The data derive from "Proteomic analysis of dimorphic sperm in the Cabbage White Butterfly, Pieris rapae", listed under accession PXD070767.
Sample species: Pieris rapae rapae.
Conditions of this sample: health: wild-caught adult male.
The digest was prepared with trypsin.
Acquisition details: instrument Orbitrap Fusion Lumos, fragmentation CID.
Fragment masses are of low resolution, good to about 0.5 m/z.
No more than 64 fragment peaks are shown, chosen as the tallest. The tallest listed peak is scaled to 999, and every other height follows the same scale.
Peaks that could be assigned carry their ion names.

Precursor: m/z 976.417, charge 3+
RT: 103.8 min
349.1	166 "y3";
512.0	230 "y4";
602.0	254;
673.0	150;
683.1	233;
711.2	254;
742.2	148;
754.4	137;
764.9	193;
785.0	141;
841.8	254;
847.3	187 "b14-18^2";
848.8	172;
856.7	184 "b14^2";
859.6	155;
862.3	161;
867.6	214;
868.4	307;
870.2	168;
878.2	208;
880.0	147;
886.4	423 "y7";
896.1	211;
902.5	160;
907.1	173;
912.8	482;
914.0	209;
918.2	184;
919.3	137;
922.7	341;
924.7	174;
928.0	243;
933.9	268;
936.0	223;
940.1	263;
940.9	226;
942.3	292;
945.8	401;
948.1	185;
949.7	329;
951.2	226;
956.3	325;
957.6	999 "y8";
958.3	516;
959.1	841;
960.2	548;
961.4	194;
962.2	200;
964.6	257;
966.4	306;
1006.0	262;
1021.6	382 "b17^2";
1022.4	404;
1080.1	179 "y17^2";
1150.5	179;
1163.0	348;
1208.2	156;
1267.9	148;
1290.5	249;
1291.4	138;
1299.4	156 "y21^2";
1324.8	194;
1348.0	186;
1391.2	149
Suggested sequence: GC(cam)LPNLNMFQDEYEC(cam)VATC(cam)IYSSR
Chance of being right: 90%
Theoretical neutral mass: 2926.2394 Da
Bond coverage: 7 of 23
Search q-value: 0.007
Order not shown by the fragments: G1-L3, P4-N7, M8-E14, C15-V16, T18-I20, S22-R24